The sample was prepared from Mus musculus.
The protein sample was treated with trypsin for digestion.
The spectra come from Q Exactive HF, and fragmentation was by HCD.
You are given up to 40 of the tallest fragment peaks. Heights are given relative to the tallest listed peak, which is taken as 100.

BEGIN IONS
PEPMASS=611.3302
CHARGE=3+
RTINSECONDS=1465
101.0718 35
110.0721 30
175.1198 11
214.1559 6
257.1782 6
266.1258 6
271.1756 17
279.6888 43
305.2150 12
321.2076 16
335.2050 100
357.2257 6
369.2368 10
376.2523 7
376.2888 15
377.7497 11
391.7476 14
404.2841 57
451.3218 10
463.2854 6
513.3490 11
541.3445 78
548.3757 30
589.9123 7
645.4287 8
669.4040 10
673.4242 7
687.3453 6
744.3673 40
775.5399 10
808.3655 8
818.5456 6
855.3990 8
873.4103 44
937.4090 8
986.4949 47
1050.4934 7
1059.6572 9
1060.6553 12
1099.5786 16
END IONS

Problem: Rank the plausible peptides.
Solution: [+304.2071]-VHQILEGSNEVM[+15.9949]R (secure, 99%)

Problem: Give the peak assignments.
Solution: 335.2050 is b3++, 541.3445 is b2+, 404.2841 is b1+, 986.4949 is y9-CH4SO+, 873.4103 is y8-CH4SO+, 744.3673 is y7-CH4SO+, 101.0718 is Imm-Q, 110.0721 is Imm-H, 271.1756 is b2++, 1099.5786 is y10-CH4SO+, 376.2888 is a1+, 391.7476 is b4++, 305.2150 is whole tag, 513.3490 is a2+, 175.1198 is y1+, 669.4040 is b3+, 937.4090 is y8+, 808.3655 is y7+, 1050.4934 is y9+, 687.3453 is y6-CH4SO+, 357.2257 is y3-CH4SO+, 266.1258 is internal HQ

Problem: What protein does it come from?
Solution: Isobutyryl-CoA dehydrogenase, mitochondrial (Acad8, Q9D7B6), residues 391 to 403.

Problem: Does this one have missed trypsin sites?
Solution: No site was missed.